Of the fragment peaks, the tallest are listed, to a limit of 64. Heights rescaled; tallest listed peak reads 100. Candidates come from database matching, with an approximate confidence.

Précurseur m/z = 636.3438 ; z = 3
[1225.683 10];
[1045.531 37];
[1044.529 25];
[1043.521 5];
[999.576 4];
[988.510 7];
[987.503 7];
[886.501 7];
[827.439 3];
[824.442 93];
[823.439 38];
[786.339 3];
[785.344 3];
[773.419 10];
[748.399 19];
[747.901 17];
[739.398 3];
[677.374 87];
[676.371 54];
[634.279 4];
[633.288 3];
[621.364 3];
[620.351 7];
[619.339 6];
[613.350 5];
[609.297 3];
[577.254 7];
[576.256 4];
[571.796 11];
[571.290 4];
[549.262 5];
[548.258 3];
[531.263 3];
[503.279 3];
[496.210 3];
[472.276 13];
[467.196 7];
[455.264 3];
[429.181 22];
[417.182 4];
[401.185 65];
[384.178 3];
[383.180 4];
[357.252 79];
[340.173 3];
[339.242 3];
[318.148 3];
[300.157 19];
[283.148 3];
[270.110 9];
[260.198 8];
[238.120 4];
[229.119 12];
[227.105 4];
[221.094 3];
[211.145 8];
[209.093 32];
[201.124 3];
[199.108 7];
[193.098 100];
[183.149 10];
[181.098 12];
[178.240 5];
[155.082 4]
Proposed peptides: unknown
Neutral mass: 1906.010 Da

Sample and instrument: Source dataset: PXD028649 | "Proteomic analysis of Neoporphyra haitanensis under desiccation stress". Species sampled: Pyropia haitanensis. Experimental condition: material: thalli; treatment: hydrated (control). Protease used: trypsin. Tandem mass spectra were obtained on Orbitrap Fusion Lumos by means of HCD fragmentation.